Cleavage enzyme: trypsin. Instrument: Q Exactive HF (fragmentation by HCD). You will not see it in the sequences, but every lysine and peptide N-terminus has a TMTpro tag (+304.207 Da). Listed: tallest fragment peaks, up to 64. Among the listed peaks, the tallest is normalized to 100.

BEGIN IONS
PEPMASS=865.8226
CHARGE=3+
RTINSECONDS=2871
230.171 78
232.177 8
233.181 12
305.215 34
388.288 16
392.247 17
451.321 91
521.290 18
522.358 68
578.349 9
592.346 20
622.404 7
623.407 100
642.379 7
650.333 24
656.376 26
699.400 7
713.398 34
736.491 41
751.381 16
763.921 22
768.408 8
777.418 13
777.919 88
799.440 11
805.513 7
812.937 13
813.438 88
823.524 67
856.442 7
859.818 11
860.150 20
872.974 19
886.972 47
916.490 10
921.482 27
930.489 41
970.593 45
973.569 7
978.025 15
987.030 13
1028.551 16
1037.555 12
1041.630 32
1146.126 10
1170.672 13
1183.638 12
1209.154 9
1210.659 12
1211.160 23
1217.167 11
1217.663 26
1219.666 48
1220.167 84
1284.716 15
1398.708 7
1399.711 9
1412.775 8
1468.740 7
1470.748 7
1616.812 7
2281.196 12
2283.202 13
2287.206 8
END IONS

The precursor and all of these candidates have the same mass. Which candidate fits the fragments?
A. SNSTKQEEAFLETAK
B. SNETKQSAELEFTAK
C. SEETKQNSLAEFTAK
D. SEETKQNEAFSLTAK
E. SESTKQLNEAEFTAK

Choice D, SEETKQNEAFSLTAK. Matched ions (b and y): 6 for A, 6 for B, 17 for C, 24 for D and 8 for E.

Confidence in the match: 99%
Labelled peaks: y3 623.407, y1 451.321, b8^2+ 777.919, b9^2+ 813.438, y2 522.358, y5 823.524, b10^2+ 886.972, y6 970.593, y4 736.491, b11^2+ 930.489, intact tag 305.215, b7^2+ 713.398, y7 1041.630, b11-18^2+ 921.482, b6^2+ 656.376, b3 650.333, b5^2+ 592.346, parent-17^3+ 860.150, b2 521.290, b1 392.247, b4 751.381, b13-18^2+ 1028.551, y9 1284.716, b12-18^2+ 978.025, y8 1170.672, b12^2+ 987.030, b13^2+ 1037.555, parent-18^3+ 859.818, y10 1412.775, y12^2+ 973.569, y5-18 805.513